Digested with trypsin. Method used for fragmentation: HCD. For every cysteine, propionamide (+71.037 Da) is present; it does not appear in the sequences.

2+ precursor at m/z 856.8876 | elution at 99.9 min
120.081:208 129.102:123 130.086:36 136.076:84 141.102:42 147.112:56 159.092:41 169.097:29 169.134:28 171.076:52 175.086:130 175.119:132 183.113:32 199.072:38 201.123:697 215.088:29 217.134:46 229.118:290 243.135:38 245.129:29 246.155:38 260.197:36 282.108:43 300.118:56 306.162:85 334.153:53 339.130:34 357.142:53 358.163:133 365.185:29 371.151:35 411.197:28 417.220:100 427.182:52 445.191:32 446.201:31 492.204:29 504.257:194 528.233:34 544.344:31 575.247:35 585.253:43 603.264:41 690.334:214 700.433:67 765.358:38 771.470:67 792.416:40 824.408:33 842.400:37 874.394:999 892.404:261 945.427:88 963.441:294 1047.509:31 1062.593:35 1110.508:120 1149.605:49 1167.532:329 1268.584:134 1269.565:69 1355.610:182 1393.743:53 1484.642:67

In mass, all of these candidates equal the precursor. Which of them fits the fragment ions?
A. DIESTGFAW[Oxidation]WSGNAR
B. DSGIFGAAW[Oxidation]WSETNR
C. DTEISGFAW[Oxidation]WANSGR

A, which is DIESTGFAW[Oxidation]WSGNAR. b and y ions matched: 16 for A, 1 for B and 8 for C.

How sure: 90%
Ions assigned:
120.081 → imm. F
159.092 → imm. W
175.119 → y(1)
201.123 → a(2)
229.118 → b(2)
243.135 → int IE
246.155 → y(2)
358.163 → b(3)
417.220 → y(4)
427.182 → b(4)-H2O
445.191 → b(4)
504.257 → y(5)
528.233 → b(5)-H2O
585.253 → b(6)-H2O
603.264 → b(6)
690.334 → y(6)
874.394 → y(7)-H2O
892.404 → y(7)
945.427 → y(8)-H2O
963.441 → y(8)
1110.508 → y(9)
1167.532 → y(10)
1268.584 → y(11)
1355.610 → y(12)
1484.642 → y(13)